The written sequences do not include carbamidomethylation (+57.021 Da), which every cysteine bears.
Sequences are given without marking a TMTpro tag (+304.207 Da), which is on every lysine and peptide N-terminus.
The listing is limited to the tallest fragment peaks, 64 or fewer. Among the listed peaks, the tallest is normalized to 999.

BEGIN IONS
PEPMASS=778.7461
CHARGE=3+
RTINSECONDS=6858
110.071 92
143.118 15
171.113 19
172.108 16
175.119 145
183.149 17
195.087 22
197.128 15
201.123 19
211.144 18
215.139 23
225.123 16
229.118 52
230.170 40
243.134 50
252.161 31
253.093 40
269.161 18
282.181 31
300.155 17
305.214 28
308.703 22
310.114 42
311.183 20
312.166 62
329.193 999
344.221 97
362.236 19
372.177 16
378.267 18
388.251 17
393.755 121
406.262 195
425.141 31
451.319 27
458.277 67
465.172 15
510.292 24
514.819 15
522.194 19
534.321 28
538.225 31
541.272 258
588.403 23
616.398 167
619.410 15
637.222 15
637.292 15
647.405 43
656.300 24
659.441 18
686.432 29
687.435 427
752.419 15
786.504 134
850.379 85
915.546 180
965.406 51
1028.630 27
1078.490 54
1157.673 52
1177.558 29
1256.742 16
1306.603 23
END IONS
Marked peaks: 175.119 (y1) | 329.193 (y3) | 541.272 (y5) | 656.300 (y6) | 850.379 (y8) | 965.406 (y9) | 1078.490 (y10) | 1177.558 (y11) | 1306.603 (y12) | 406.262 (b1) | 616.398 (b3) | 687.435 (b4) | 786.504 (b5) | 915.546 (b6) | 1028.630 (b7) | 1157.673 (b8) | 1256.742 (b9) | 311.183 (y3-18) | 312.166 (y3-17) | 378.267 (a1) | 588.403 (a3) | 659.441 (a4) | 143.118 (int(AV-28)) | 171.113 (int(AV)) | 183.149 (int(PL-28)) | 195.087 (int(GH)) | 201.123 (int(VE-28)) | 211.144 (int(PL)) | 215.139 (int(EL-28)) | 225.123 (int(EL-18)) | 229.118 (int(VE)) | 243.134 (int(EL)) | 253.093 (int(HD)) | 282.181 (int(PLA)) | 300.155 (int(AVE)) | 310.114 (int(DGH)) | 372.177 (int(ELE)) | 425.141 (int(DGHD)) | 465.172 (int(HDPD)) | 510.292 (int(PLAVE)) | 110.071 (imm(H)) | 305.214 (tag ion)
Top hit: TPLAVELEVLDGHDPDPGR
Reliability: 0.99
Modified residues: only the fixed ones | Formula: C96[13C]7H165N25[15N]2O34 | Precursor error: -1.0 ppm | Precursor neutral mass: 2333.216 Da

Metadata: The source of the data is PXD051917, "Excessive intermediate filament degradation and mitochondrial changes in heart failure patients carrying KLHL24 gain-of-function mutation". Source organism: Homo sapiens. The protease used was trypsin. Recorded with HCD fragmentation (instrument: Orbitrap Exploris 480).